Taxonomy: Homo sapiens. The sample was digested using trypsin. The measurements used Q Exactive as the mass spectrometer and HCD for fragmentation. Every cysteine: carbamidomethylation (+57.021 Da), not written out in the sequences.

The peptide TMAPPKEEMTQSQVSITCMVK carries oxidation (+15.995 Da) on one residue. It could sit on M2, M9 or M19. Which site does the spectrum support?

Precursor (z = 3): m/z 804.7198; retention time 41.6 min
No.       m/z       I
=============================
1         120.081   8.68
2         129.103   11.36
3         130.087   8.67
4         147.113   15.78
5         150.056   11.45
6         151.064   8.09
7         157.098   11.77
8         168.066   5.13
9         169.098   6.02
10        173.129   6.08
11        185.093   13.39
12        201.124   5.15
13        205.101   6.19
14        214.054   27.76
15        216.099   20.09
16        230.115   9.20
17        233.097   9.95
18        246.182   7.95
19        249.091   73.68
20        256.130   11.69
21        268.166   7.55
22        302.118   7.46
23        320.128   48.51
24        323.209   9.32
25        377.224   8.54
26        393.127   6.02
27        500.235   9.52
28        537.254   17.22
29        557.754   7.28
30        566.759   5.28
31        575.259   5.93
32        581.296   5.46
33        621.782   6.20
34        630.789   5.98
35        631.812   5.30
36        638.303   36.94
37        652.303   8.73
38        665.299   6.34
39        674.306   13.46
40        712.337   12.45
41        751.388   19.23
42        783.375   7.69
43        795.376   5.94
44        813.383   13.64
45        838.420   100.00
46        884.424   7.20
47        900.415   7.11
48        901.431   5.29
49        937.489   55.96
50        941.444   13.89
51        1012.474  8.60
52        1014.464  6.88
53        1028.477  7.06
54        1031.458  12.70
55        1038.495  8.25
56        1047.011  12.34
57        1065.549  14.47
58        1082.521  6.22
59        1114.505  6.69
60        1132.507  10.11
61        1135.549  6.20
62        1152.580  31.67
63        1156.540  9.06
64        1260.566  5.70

Localization to M2 is in line with b2 at 249.091, b3 at 320.128 and y18++ at 1047.011; localization to M9 is not. b2 at 249.091, y7 at 838.420 and y8 at 937.489: consistent with M2, not with M19. The site of modification is M2; the peptide is TM[Oxidation]APPKEEMTQSQVSITCMVK.

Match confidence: 99%
Marked peaks: {"147.113": "y1 +K", "246.182": "y2 +V", "377.224": "y3 +M", "537.254": "y4 +C", "638.303": "y5 +T", "751.388": "y6 +I", "838.420": "y7 +S", "937.489": "y8 +V", "1065.549": "y9 +Q", "1152.580": "y10 +S", "1047.011": "y18++", "249.091": "b2 +TM[Oxidation]", "320.128": "b3 +A", "900.415": "b8", "1031.458": "b9 +M", "1132.507": "b10 +T", "566.759": "b10++", "1260.566": "b11 +Q", "630.789": "b11++", "674.306": "b12++ +S", "129.103": "y1-H2O", "130.087": "y1-NH3", "1135.549": "y10-NH3", "631.812": "y11-H2O++", "941.444": "y16-NH3++", "1038.495": "y18-NH3++", "185.093": "b2-CH4SO", "256.130": "b3-CH4SO", "302.118": "b3-H2O", "1114.505": "b10-H2O", "557.754": "b10-H2O++", "621.782": "b11-H2O++", "665.299": "b12-H2O++", "169.098": "internal-AP", "173.129": "internal-SI-CO", "201.124": "internal-SI", "205.101": "internal-MT-CO", "216.099": "internal-QS", "230.115": "internal-TQ", "233.097": "internal-MT", "323.209": "internal-PPK", "393.127": "internal-TCM", "581.296": "internal-PPKEE", "712.337": "internal-PPKEEM"}